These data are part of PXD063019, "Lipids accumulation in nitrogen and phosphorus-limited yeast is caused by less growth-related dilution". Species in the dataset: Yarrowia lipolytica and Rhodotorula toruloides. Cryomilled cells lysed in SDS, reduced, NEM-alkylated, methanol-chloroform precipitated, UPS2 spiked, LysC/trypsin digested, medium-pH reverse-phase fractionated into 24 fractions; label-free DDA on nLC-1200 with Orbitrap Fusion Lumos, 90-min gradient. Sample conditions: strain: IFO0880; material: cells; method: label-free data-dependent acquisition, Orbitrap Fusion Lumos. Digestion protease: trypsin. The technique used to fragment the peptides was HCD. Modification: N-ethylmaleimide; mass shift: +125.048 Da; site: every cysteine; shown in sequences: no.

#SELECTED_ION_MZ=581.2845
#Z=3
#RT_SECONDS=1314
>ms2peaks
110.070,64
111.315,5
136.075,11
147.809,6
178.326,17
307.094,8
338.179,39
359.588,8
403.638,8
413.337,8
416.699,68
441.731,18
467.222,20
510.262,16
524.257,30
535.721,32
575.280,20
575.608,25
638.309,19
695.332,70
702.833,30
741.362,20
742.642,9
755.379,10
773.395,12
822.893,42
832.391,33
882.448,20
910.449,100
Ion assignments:
* 338.179 = y2 +YR
* 467.222 = y3 +E
* 695.332 = y5 +LD
* 832.391 = y6 +H
* 416.699 = y6^2
* 741.362 = y12^2
* 822.893 = y13^2 +Y
* 773.395 = b7
* 910.449 = b8 +H
* 524.257 = b9^2 +H
* 638.309 = b11^2 +LD
* 702.833 = b12^2 +E
* 755.379 = b7-18
* 882.448 = a8
* 575.280 = prec-18^3
* 575.608 = prec-17^3
* 110.070 = immonium H
* 136.075 = immonium Y
Best match: PYARPSTHHLDEYR 99%
Modifications: none; Intensity explained: 82%; Precursor neutral mass: 1740.832 Da; Peptide ends: one end was not made by the enzyme; Order not shown by the fragments: A3-T7, L10-D11, Y13-R14